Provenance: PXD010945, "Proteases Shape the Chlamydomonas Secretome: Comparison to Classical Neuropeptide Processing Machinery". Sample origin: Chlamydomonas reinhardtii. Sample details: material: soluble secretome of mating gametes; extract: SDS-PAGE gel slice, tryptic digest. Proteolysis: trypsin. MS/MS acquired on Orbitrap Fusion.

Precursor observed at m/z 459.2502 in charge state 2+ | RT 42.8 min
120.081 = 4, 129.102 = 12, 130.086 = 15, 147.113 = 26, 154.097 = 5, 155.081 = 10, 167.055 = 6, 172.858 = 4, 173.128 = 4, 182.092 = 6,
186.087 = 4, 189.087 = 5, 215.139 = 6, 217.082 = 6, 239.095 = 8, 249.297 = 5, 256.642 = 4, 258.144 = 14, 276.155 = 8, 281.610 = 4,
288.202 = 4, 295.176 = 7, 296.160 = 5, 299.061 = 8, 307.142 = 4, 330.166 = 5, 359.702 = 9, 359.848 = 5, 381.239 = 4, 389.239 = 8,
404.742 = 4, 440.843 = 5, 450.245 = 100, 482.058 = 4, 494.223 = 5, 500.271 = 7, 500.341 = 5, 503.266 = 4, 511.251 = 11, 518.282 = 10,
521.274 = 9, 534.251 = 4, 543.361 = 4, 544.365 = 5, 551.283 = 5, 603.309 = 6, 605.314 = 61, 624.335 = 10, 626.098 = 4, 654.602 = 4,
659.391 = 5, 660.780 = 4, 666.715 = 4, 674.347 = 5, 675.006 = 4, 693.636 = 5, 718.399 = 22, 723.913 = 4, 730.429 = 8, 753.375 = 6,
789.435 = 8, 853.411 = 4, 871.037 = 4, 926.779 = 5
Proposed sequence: QALSELEK (99%)
PTMs: none | Molecular formula: C39H68N10O15 | Theoretical neutral mass: 916.4866 Da | Error: -0.8 ppm | Intensity explained: 63% | Bonds covered: 7 of 7 | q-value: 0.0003 | Protein match: RNA helicase (CHLRE_03g158750v5, A0A2K3DW82) | Organism: Chlamydomonas reinhardtii | Precursor neutral mass: 916.486 Da | Order not fixed by the main ion series: none
Peak annotations: precursor-H2O(2+) at 450.245, y5 at 605.314, y1 at 147.113, y6 at 718.399, y1-NH3 at 130.086, y2-H2O at 258.144, y1-H2O at 129.102, b5-H2O at 511.251, b6-H2O at 624.335, y4 at 518.282, y6(2+) at 359.702, y2 at 276.155, y3 at 389.239, y7 at 789.435, y4-H2O at 500.271, b3-H2O at 295.176, b2-H2O at 182.092, b7-H2O at 753.375, internal SE at 217.082, internal SE-CO at 189.087, internal LSE at 330.166, b3-NH3 at 296.160